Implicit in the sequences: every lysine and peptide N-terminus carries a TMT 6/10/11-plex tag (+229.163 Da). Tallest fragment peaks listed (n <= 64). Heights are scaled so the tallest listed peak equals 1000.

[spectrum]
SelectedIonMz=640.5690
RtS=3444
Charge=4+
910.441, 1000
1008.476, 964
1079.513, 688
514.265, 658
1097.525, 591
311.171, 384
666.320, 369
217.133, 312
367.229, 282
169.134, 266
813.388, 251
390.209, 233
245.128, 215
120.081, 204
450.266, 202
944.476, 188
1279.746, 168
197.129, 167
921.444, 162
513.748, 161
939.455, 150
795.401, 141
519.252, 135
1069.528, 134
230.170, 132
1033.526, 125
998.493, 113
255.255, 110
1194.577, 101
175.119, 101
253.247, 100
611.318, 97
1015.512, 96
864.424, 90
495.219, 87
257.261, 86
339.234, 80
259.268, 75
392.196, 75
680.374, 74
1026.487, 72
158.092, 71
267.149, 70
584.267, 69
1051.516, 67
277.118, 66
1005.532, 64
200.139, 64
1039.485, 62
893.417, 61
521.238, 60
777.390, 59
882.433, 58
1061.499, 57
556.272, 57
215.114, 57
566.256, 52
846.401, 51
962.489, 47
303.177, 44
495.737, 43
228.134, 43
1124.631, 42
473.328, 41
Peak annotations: 175.119 (y1 +R), 303.177 (y3 +AG), 390.209 (y4 +S), 519.252 (y5 +E), 666.320 (y6 +F), 813.388 (y7 +F), 910.441 (y8 +P), 1039.485 (y9 +E), 367.229 (b1 +H), 514.265 (b2 +M[+15.9949]), 611.318 (b3 +P), 795.401 (b5 +PS), 882.433 (b6 +S), 939.455 (b7 +G), 1026.487 (b8 +S), 513.748 (b8++), 1097.525 (b9 +A), 1194.577 (b10 +P), 158.092 (y1-NH3), 215.114 (y2-NH3), 893.417 (y8-NH3), 450.266 (b2-CH4SO), 777.390 (b5-H2O), 864.424 (b6-H2O), 921.444 (b7-H2O), 962.489 (b8-CH4SO), 1008.476 (b8-H2O), 1033.526 (b9-CH4SO), 1079.513 (b9-H2O), 339.234 (a1), 998.493 (a8), 1069.528 (a9), 169.134 (internal-PV-CO), 197.129 (internal-PV), 200.139 (internal-NL-CO), 217.133 (internal-PF-CO), 228.134 (internal-NL), 245.128 (internal-PF), 277.118 (internal-FE), 311.171 (internal-PVN), 392.196 (internal-PFF), 521.238 (internal-EPFF), 120.081 (immonium F), 230.170 (tag ion)
First choice: HM[+15.9949]PPSSGSAPVNLEPFFESAGR
Chance of being right: 0.95
Other possibilities: n/a
Modified residues: oxidation on M2
Theoretical neutral mass: 2558.2427 Da
Precursor error: +1.7 ppm
Explained intensity: 85%
Source protein: p54 protein (p54, O49927)
Residues: 205-226
Organism: Pisum sativum
Neutral mass: 2558.247 Da
Order not fixed by the main ion series: P4-S5, V11-L13, A20-G21

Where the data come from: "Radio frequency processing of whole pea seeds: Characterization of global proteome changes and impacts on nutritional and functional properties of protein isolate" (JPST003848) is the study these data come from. The sample was prepared from Lathyrus oleraceus subsp. oleraceus. Yellow pea seeds were treated with radio frequency processing and the protein isolate was analysed by TMT-labelled global proteomics. Runs are fractions of two TMT plexes; the mixed conditions are labelled within each run. Sample details: material: seed protein isolate. For digestion, trypsin was used. Analysis was carried out on Q Exactive.